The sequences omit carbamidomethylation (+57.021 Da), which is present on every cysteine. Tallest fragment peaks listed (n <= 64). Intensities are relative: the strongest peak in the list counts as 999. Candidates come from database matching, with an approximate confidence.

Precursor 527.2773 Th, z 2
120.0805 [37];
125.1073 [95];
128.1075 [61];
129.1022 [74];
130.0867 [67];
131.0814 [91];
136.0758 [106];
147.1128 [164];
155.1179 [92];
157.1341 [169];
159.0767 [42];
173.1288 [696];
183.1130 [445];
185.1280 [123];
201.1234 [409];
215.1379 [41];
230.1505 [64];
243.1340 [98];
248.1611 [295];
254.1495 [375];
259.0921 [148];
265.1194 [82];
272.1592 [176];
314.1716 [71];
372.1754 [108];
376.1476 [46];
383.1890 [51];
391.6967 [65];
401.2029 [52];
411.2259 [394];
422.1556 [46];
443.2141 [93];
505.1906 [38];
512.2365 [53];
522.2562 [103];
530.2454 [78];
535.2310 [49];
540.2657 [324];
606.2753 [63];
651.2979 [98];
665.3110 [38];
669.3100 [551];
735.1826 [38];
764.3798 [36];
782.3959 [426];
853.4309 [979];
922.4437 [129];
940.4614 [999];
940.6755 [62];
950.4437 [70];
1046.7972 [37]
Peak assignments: 129.1022 (y(1)-H2O), 130.0867 (y(1)-NH3), 131.0814 (int SA-CO), 136.0758 (imm. Y), 147.1128 (y(1)), 157.1341 (int AL-CO), 159.0767 (int SA), 173.1288 (a(2)), 183.1130 (b(2)-H2O), 185.1280 (int AL), 201.1234 (b(2)), 215.1379 (int LE-CO), 230.1505 (y(2)-H2O), 243.1340 (int LE), 248.1611 (y(2)), 254.1495 (b(3)-H2O), 259.0921 (int EE), 265.1194 (int YT), 272.1592 (b(3)), 314.1716 (int ALE), 372.1754 (int LEE), 383.1890 (y(6)-NH3++), 391.6967 (y(6)++), 401.2029 (int SALE), 411.2259 (y(3)), 422.1556 (int EEY), 443.2141 (int ALEE), 522.2562 (y(4)-H2O), 540.2657 (y(4)), 651.2979 (y(5)-H2O), 669.3100 (y(5)), 764.3798 (y(6)-H2O), 782.3959 (y(6)), 853.4309 (y(7)), 922.4437 (y(8)-H2O), 940.4614 (y(8))
Candidates, best first: {"LSALEEYTK": "99%"}
Mods: none
Matched intensity: 91%
Backbone bonds with an ion: 8 of 8
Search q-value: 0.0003
Source protein: Apolipoprotein A-I (APOA1, P02647)
Order not shown by the fragments: none

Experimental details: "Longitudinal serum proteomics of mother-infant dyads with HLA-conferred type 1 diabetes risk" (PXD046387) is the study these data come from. organism=Homo sapiens. Recorded for this sample: material: cord blood serum; clinical group: HLA-conferred type 1 diabetes risk; time: birth. The digesting enzyme was trypsin. Acquired on Q Exactive HF with HCD.